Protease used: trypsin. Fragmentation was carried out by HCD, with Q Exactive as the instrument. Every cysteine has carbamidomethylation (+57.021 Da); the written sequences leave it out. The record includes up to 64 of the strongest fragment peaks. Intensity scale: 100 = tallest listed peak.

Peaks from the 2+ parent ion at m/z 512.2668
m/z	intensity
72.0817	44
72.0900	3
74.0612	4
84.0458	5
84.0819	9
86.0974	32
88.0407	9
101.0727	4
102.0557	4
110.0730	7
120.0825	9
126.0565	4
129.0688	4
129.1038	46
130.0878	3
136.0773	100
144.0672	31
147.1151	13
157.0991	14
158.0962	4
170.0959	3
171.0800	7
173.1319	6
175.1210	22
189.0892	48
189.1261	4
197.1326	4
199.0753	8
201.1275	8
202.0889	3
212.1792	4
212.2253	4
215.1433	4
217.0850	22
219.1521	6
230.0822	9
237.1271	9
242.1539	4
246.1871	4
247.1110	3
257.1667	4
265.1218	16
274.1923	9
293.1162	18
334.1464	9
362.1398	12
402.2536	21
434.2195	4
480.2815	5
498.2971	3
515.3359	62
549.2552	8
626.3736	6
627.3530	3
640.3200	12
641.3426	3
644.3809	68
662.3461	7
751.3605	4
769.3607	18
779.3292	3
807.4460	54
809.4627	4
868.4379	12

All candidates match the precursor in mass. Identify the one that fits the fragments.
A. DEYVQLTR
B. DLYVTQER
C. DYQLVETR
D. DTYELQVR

Which one? D, DTYELQVR. How many b and y ions does each candidate match? 1 for A, 1 for B, 1 for C and 7 for D.

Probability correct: 0.99
Fragment annotation:
136.08 imm Y
644.38 y5
515.34 y4
807.45 y6
189.09 a2
72.08 imm V
86.10 imm L/I
175.12 y1
217.09 b2
402.25 y3
293.12 internal-YE
265.12 internal-TY
362.14 b3-18
274.19 y2
88.04 a1
237.13 internal-TY-28
199.08 b2-18
626.37 y5-18
84.05 imm E-18
101.07 imm Q
242.15 internal-LQ
102.06 imm E
257.17 y2-17
158.10 y1-17
74.06 imm T
627.35 y5-17
247.11 internal-TY-18